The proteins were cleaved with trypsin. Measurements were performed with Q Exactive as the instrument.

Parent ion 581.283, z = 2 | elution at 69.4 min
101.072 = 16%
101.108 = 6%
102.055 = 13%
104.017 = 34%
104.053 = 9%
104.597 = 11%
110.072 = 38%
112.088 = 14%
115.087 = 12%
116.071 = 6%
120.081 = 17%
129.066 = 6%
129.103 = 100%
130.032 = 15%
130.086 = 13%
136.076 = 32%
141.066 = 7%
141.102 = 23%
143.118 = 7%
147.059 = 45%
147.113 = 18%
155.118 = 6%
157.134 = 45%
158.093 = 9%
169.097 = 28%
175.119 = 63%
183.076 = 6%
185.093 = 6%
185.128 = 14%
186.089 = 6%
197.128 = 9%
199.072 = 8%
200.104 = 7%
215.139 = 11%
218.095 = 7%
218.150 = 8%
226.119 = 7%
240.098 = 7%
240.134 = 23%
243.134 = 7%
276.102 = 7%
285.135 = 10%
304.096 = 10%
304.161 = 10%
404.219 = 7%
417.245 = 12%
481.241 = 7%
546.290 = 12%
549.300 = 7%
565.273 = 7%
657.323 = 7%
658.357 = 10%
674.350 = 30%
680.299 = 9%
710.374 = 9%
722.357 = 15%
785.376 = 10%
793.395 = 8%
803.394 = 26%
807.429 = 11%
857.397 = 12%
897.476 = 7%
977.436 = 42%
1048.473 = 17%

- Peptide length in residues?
  It has 9 residues.

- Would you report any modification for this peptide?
  Yes, the peptide bears propionamide on C3.

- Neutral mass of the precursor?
  The neutral mass is 1160.551 Da, from (m/z − 1.00728) × 2.

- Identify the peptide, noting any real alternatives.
  LAC(+71.04)EQELER - good

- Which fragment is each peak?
  y1 (175.119), y2 (304.161), y3 (417.245), y4 (546.290), y5 (674.350), y6 (803.394), y7 (977.436), y8 (1048.473), b2 (185.128), y1-NH3 (158.093), y5-NH3 (657.323), y6-H2O (785.376), a2 (157.134), immonium Q (101.072), immonium E (102.055), immonium R-NH3 (112.088)

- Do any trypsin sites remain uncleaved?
  The peptide contains none.

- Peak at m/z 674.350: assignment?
  The peak at m/z 674.350 is the ion y5, which here means the last 5 residues (QELER), charge 1+.

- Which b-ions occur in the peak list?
  b2.

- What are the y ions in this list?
  y1, y2, y3, y4, y5, y6, y7 and y8.